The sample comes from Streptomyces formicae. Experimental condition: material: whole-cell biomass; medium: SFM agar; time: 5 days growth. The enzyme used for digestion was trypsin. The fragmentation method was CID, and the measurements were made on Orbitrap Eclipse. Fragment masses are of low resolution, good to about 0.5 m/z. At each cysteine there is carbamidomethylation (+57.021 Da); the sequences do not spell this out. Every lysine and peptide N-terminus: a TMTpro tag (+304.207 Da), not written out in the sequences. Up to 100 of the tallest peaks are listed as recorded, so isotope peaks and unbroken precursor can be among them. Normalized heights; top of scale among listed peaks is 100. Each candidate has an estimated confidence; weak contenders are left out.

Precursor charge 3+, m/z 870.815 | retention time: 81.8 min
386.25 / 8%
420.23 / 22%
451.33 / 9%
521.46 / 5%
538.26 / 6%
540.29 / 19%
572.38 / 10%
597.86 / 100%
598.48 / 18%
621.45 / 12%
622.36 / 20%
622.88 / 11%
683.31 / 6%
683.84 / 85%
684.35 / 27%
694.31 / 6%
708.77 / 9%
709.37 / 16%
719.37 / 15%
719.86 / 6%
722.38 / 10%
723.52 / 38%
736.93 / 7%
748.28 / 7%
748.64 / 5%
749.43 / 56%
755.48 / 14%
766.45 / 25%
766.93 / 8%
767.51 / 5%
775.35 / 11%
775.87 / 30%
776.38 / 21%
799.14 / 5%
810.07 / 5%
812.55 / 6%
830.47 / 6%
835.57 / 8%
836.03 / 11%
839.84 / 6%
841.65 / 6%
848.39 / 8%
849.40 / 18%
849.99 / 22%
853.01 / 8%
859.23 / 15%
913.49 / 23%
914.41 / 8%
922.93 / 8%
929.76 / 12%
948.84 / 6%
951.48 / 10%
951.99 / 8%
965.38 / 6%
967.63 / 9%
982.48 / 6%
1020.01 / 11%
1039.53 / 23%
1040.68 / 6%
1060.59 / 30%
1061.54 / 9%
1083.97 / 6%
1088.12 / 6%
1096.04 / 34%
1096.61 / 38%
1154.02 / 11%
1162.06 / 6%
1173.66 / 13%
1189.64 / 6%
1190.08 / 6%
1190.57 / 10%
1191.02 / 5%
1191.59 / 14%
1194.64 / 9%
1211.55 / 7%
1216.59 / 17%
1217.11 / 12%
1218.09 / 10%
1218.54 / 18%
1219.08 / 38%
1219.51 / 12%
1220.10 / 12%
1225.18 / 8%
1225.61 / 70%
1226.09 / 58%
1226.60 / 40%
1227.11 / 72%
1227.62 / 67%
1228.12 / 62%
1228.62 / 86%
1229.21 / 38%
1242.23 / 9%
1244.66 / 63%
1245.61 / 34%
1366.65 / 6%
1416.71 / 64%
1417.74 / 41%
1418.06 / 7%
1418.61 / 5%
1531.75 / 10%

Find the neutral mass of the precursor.
2609.423 Da, from (m/z − 1.00728) × 3.

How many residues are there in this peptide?
18 residues.

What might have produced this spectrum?
1. DNLKDGDALFFGHGLNIR [0.99]

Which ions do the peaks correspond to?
[(420.23, "b1"), (540.29, "b4^2"), (572.38, "y5"), (597.86, "b5^2"), (622.88, "y11^2"), (683.84, "b7^2"), (708.77, "y13^2"), (709.37, "y6"), (719.37, "b8^2"), (749.43, "y7-17"), (766.45, "y7"), (775.87, "b9^2"), (849.40, "b10^2"), (913.49, "y8"), (914.41, "y8 M+1"), (922.93, "b11^2"), (951.48, "b12^2"), (982.48, "y15^2"), (1020.01, "b13^2"), (1039.53, "y16^2 or b14-18^2"), (1060.59, "y9"), (1061.54, "y9 M+1"), (1096.04, "y17^2 or b15-18^2"), (1162.06, "b16^2"), (1173.66, "y10"), (1194.64, "b5"), (1219.08, "b17^2"), (1244.66, "y11"), (1245.61, "y11 M+1"), (1366.65, "b7"), (1416.71, "y13"), (1417.74, "y13 M+1"), (1531.75, "y14")]